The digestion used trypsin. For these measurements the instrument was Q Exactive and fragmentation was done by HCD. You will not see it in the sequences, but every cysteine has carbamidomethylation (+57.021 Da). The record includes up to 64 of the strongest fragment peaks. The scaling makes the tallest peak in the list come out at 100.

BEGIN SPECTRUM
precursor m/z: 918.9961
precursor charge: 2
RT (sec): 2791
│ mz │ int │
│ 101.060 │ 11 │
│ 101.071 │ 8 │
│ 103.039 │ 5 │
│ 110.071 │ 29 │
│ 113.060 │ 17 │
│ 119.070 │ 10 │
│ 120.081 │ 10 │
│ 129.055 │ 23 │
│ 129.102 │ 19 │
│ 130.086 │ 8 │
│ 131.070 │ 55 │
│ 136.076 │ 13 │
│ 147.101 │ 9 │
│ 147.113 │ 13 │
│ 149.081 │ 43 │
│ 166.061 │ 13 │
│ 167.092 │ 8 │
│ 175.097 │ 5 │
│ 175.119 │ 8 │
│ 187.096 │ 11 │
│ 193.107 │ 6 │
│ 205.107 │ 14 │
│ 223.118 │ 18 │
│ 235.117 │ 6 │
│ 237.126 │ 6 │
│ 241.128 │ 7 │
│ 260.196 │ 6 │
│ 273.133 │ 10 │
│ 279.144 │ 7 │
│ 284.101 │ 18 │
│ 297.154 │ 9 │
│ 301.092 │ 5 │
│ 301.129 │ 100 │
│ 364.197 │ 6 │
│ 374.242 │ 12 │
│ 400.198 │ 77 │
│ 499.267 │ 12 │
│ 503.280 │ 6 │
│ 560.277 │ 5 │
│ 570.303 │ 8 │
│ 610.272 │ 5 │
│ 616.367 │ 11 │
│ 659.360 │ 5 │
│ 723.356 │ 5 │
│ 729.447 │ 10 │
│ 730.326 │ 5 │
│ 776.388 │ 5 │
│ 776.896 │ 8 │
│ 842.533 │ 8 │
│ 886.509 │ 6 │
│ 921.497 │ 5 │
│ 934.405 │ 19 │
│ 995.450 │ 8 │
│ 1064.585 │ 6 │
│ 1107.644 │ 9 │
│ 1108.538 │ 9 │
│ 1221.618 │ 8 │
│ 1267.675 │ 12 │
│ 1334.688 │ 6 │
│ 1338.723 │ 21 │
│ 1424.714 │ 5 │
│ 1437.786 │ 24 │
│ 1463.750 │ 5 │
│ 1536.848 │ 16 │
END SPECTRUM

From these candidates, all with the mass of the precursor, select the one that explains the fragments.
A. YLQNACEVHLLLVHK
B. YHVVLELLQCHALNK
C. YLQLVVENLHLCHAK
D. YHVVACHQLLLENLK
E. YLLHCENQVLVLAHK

D (YHVVACHQLLLENLK).

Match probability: 0.99
Ions assigned:
147.113	y1
260.196	y2
374.242	y3
503.280	y4
616.367	y5
729.447	y6
842.533	y7
1107.644	y9
1267.675	y10
1338.723	y11
1437.786	y12
1536.848	y13
301.129	b2
400.198	b3
499.267	b4
570.303	b5
730.326	b6
995.450	b8
1108.538	b9
1221.618	b10
1334.688	b11
1463.750	b12
129.102	y1-H2O
130.086	y1-NH3
273.133	a2
101.071	imm Q
110.071	imm H
136.076	imm Y